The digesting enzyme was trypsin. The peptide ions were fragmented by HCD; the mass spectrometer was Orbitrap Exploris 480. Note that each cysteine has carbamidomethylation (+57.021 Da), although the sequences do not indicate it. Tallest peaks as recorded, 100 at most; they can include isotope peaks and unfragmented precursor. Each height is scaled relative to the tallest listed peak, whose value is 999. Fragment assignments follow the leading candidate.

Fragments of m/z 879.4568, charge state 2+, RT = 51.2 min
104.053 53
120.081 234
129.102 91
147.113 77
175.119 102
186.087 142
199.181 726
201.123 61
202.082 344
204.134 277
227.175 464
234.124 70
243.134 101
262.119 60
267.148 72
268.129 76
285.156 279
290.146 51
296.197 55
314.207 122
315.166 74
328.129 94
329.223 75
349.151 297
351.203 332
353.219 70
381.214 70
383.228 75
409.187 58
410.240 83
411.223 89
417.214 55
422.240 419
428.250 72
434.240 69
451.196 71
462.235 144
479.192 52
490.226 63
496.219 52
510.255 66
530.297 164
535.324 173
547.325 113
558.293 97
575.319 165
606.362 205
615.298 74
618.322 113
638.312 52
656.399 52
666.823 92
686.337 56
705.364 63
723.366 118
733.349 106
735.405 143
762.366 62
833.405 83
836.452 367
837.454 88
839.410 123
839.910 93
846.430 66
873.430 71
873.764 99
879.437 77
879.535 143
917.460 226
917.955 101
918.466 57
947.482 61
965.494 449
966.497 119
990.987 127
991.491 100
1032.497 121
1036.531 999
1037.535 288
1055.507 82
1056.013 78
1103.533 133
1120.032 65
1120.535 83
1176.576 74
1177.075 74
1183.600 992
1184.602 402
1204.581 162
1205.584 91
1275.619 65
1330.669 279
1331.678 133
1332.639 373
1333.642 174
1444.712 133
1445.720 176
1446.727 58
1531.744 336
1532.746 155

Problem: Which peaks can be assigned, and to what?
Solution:
| m/z | ion |
|---|---|
| 147.113 | y1 +K |
| 204.134 | y2 +G |
| 351.203 | y3 +F |
| 422.240 | y4 +A |
| 535.324 | y5 +L |
| 606.362 | y6 +A |
| 735.405 | y7 +E |
| 836.452 | y8 +T |
| 965.494 | y9 +Q[Deamidated] |
| 1036.531 | y10 +A |
| 1183.600 | y11 +F |
| 1330.669 | y12 +F |
| 1444.712 | y13 +N |
| 1531.744 | y14 +S |
| 227.175 | b2 +LL |
| 314.207 | b3 +S |
| 428.250 | b4 +N |
| 575.319 | b5 +F |
| 129.102 | y1-H2O |
| 947.482 | y9-H2O |
| 510.255 | y10-NH3^2 |
| 296.197 | b3-H2O |
| 410.240 | b4-H2O |
| 411.223 | b4-NH3 |
| 558.293 | b5-NH3 |
| 705.364 | b6-NH3 |
| 199.181 | a2 |
| 547.325 | a5 |
| 201.123 | internal LS |
| 202.082 | internal SN |
| 234.124 | internal NF-CO |
| 262.119 | internal NF |
| 315.166 | internal LSN |
| 349.151 | internal SNF |
| 409.187 | internal NFF |
| 462.235 | internal LSNF |
| 496.219 | internal SNFF |
| 120.081 | F immonium |
| 837.454 | y8 M+1 |
| 966.497 | y9 M+1 |
| 1037.535 | y10 M+1 |
| 1184.602 | y11 M+1 |
| 1331.678 | y12 M+1 |
| 1445.720 | y13 M+1 |
| 1446.727 | y13 M+2 |
| 1532.746 | y14 M+1 |

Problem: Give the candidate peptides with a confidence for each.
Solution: LLSNFFAQ[Deamidated]TEALAFGK
Est. probability: 0.99

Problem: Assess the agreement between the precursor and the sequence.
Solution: Calculated m/z: 879.4591; error: -2.6 ppm.

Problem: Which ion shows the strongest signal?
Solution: The ion observed at m/z 1036.531 is y10. It represents the last 10 residues (AQTEALAFGK), charge 1+.